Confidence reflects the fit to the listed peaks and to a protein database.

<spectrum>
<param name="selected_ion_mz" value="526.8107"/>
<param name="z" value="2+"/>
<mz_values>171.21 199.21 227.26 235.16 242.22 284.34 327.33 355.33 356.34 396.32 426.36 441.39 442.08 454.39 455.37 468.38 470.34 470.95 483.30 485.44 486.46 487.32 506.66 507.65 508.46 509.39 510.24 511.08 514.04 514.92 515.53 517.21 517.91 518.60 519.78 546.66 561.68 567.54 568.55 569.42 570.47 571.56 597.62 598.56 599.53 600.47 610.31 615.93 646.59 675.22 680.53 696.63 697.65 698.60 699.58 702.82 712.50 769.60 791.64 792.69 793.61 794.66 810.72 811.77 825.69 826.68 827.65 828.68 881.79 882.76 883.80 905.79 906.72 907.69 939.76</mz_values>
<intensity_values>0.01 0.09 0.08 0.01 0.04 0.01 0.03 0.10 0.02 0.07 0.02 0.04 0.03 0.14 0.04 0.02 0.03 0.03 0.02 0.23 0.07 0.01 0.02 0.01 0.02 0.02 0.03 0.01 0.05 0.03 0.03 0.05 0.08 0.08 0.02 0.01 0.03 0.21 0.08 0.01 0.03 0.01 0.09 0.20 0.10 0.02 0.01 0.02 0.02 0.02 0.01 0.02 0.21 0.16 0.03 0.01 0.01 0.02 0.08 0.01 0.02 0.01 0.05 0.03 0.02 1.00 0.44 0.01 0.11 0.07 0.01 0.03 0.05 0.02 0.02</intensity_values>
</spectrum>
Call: LIGAQYFLK
How sure: very high, 99%
Not ruled out: none in contention
Modified residues: none | Calculated mass: 1051.6066 Da | Share of listed intensity explained: 38% | Cleavages seen: 4 of 8 | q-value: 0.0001 | Taxon: Selaginella moellendorffii | Measured neutral mass: 1051.607 Da | Stretches of unproven order: G3-A4, Y6-L8
Labelled peaks:
mz,ion
826.68,y7
827.65,y7 iso1
355.33,b4
199.21,a2
227.26,b2
906.72,b8
570.47,y4
907.69,b8 iso1
356.34,b4 iso1
571.56,y4 iso1

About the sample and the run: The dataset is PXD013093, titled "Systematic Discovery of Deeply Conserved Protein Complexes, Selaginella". Species sampled: Selaginella moellendorffii. Sample details: run type: fraction series; material: green tissue; extract: native protein extract, size exclusion chromatography; fraction: SEC fraction 26. Digestion protease: trypsin. Spectra from Orbitrap Fusion Lumos. MS2 resolution: low (0.5 m/z tolerance).